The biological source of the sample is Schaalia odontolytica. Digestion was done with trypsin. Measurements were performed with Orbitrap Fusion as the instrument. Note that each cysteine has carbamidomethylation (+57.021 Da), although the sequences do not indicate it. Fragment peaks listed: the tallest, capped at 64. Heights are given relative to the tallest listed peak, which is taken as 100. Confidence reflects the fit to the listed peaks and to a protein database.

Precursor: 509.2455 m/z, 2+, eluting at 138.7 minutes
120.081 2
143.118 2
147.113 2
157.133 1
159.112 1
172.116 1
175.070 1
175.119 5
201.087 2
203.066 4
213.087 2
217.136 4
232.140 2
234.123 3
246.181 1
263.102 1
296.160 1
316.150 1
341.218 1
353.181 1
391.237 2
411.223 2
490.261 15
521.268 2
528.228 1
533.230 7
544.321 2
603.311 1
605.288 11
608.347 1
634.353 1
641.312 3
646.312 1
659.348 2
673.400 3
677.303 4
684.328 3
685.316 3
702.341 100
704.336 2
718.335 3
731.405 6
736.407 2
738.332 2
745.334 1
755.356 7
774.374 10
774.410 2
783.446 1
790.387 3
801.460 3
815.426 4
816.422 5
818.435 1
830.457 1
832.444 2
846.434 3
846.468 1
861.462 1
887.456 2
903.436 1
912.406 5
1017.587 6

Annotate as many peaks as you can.
175.119: y1 +R | 490.261: y4 +SLD | 605.288: y5 +D | 702.341: y6 +P | 815.426: y7 +I | 203.066: b2 +SD | 316.150: b3 +I | 528.228: b5 +PD | 684.328: y6-H2O | 685.316: y6-NH3 | 175.070: a2 | 213.087: PD internal

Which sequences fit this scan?
1. SDIPDSLDR (99%)

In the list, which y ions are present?
y1, y4, y5, y6 and y7.

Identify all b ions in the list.
b2, b3 and b5.

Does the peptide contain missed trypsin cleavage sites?
None.